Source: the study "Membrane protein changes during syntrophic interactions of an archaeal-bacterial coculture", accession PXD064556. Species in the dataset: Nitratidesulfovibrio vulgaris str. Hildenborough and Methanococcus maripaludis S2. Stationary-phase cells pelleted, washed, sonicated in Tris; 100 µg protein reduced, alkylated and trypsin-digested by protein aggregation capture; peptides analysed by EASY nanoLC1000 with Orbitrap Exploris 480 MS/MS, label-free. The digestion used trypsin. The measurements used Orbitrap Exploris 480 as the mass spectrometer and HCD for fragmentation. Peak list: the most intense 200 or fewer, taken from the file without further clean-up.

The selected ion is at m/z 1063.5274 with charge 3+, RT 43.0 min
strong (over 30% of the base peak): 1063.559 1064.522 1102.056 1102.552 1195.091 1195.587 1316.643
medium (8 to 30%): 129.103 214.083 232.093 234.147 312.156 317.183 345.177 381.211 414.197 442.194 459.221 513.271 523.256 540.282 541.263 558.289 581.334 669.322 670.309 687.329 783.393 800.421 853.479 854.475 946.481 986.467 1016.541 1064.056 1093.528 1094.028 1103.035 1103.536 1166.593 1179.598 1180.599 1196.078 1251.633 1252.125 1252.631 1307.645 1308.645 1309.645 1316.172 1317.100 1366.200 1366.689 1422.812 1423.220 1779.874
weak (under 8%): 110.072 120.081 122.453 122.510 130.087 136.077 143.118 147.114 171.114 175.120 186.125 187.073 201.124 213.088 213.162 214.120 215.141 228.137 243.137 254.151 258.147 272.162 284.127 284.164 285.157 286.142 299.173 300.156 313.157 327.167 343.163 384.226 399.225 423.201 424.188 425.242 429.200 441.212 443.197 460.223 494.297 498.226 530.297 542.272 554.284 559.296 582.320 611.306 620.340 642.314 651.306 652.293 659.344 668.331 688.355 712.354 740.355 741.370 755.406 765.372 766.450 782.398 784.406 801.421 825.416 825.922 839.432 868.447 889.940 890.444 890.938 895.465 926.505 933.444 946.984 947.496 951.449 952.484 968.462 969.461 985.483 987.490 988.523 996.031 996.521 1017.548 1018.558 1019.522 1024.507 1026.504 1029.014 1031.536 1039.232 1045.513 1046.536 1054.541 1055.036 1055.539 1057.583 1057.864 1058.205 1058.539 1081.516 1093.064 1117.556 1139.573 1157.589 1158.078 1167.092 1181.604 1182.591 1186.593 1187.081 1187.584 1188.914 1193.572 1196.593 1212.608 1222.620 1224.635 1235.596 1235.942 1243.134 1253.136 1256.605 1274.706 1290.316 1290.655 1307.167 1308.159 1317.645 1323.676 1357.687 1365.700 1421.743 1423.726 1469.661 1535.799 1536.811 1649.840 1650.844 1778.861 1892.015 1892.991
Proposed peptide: SSGLNVELGEPDVIENNIEYYSGKSLFSK
Match probability: 99%
Not ruled out: nothing close
Modified residues: none
Molecular formula: C141H218N34O50
Calculated monoisotopic mass: 3187.5561 Da
Source protein: DNA-directed RNA polymerase subunit Rpo1N (rpoA1, Q6LXI8)
Residues: 535-563
Species: Methanococcus maripaludis
Residues whose order the peaks leave open: S1-G3, P11-D12, G23-K24
Peak identities: 1102.552 y19 2+ isotope; 1102.056 y19 2+; 1195.587 y21 2+ isotope; 1195.091 y21 2+; 1252.125 y22 2+ isotope; 1308.645 y11; 1316.172 y23 2+; 1251.633 y22 2+; 442.194 b5-NH3; 558.289 b6; 853.479 y8; 1016.541 y9; 541.263 b6-NH3; 1252.631 y22 2+ 2nd isotope; 1179.598 y10; 312.156 PDV internal; 317.183 a4; 232.093 b3; 129.103 y1-H2O; 1307.645 y23-NH3 2+; 459.221 b5; 1309.645 y11 isotope; 581.334 y5; 687.329 b7; 214.083 b3-H2O; 1366.200 y24 2+ isotope; 381.211 y3; 670.309 b7-NH3; 345.177 b4; 783.393 b8-NH3; 986.467 b10; 1180.599 y10 isotope; 1093.528 y19-NH3 2+; 1094.028 y19-NH3 2+ isotope; 669.322 b7-H2O; 800.421 b8; 946.481 y16 2+; 1779.874 y15 isotope; 540.282 b6-H2O; 854.475 y8 isotope; 234.147 y2; 1166.593 y20 2+; 425.242 PDVI internal; 1186.593 y21-NH3 2+; 1017.548 y9 isotope; 1365.700 y24 2+; 213.088 PD internal; 766.450 y7; 1307.167 y23-H2O 2+; 1421.743 y12; 285.157 GLN internal; 559.296 b6 isotope; 996.031 y17 2+; 441.212 b5-H2O; 1167.092 y20 2+ isotope; 1778.861 y15; 530.297 a6; 343.163 NVE internal; 136.077 imm. Y; 214.120 NV internal; 554.284 PDVIE internal; 782.398 b8-H2O; 1650.844 y14 isotope; 143.118 GL-CO internal; 171.114 GL internal; 187.073 GE internal; 968.462 b10-H2O; 1535.799 y13; 987.490 y17-NH3 2+; 946.984 y16 2+ isotope; 1649.840 y14; 889.940 y15 2+; 1057.864 parent-NH3 3+; 215.141 EL-CO internal; 1157.589 y20-H2O 2+; 1058.539 parent-NH3 3+ 2nd isotope; 1253.136 y22 2+ 3rd isotope; 1243.134 y22-NH3 2+; 839.432 b9-H2O; 1093.064 y19-H2O 2+; 120.081 imm. F; 186.125 GK internal; 460.223 b5 isotope; 429.200 ELGE internal; 147.114 y1; 399.225 VELG internal; 1181.604 y10 2nd isotope; 825.922 y14 2+ isotope; 300.156 ELG internal; 659.344 a7; 668.331 PDVIEN internal; 201.124 SL internal; 1536.811 y13 isotope; 258.147 SGL internal; 494.297 y4; 130.087 y1-NH3; 313.157 PDV internal isotope; 1018.558 y9 2nd isotope; 801.421 b8 isotope; 1058.205 parent-NH3 3+ isotope; 228.137 LN internal; 969.461 b10-H2O isotope; 384.226 GLNV internal; 327.167 b4-H2O; 890.444 y15 2+ isotope; 825.416 y14 2+; 443.197 b5-NH3 isotope; 213.162 VI internal; 284.127 GEP internal; 890.938 y15 2+ 2nd isotope; 243.137 EL internal